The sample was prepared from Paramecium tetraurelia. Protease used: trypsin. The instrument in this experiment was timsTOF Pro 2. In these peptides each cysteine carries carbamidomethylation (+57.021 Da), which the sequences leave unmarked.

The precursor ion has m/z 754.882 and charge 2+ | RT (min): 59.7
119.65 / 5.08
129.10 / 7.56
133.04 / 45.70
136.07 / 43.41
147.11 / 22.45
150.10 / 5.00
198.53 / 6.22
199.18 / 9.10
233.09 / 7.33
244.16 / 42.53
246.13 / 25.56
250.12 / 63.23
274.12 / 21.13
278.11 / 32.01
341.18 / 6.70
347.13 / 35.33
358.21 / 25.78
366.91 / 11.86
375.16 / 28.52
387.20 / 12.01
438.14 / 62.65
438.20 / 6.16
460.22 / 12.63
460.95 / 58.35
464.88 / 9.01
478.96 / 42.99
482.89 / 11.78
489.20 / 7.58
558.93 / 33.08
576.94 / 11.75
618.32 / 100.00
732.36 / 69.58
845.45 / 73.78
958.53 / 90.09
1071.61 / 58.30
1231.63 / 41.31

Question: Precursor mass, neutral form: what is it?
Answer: Subtract 1.00728 from the m/z and multiply the result by 2: 1507.749 Da.

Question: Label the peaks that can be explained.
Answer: y1 147.11, y2 244.16, y3 358.21, y5 618.32, y6 732.36, y7 845.45, y8 958.53, y9 1071.61, y10 1231.63, b2 278.11, b3 438.14, y1-H2O 129.10, y3-NH3 341.18, a2 250.12, internal-CI-CO 246.13, internal-CI 274.12, internal-NPY 375.16, internal-CII 387.20, internal-NPYN 489.20, imm C(cam) 133.04, imm Y 136.07

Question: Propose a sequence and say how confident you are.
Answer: NYCIILNPYNPK [0.99]

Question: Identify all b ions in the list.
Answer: b2 and b3.

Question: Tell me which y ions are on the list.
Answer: y1, y2, y3, y5, y6, y7, y8, y9 and y10.